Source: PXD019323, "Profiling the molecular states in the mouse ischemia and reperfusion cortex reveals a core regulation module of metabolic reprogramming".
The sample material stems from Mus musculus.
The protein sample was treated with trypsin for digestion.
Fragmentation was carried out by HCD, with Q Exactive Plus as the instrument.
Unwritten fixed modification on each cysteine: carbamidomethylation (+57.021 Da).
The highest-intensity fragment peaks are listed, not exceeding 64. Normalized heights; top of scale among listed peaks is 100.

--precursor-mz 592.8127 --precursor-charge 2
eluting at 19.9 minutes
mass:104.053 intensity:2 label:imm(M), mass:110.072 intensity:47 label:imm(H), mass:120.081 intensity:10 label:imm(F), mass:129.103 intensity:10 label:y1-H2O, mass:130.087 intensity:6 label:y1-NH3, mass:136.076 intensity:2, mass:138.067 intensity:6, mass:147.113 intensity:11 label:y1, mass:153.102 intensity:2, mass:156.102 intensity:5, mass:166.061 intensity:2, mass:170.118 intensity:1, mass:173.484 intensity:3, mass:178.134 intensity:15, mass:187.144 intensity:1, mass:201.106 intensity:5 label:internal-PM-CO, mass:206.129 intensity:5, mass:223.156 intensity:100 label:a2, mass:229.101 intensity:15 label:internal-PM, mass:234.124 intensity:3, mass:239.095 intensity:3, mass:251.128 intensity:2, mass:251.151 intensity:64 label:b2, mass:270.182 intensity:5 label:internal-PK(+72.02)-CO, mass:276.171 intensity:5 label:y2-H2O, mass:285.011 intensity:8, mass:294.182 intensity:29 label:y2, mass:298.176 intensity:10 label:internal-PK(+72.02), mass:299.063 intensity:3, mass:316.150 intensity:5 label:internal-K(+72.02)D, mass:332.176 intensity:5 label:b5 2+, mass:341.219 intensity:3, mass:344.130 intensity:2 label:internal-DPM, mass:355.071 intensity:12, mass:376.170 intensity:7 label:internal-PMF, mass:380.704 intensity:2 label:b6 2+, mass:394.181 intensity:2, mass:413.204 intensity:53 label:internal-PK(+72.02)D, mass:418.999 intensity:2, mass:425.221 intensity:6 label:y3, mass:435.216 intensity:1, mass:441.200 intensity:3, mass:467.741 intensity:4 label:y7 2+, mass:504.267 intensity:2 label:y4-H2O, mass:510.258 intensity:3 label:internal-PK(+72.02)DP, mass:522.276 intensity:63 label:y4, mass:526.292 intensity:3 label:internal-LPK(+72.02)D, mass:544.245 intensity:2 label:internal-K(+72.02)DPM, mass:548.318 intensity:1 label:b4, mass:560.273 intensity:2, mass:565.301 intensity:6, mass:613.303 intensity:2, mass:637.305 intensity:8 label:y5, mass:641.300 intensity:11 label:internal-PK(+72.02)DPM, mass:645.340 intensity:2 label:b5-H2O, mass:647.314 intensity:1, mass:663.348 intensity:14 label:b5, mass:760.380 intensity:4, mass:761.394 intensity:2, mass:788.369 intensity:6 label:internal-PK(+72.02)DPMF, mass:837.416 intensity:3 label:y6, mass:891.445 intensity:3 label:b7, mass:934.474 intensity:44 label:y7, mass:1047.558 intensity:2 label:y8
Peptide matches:
- HLPK(+72.02)DPMFK: 90%
Modified residues: lactylation on K4
Formula: C55H85N13O14S
Calculated monoisotopic mass: 1183.6060 Da
Error: +4.1 ppm
Bonds covered: 8 of 8
Observed mass: 1183.611 Da
Order not shown by the fragments: none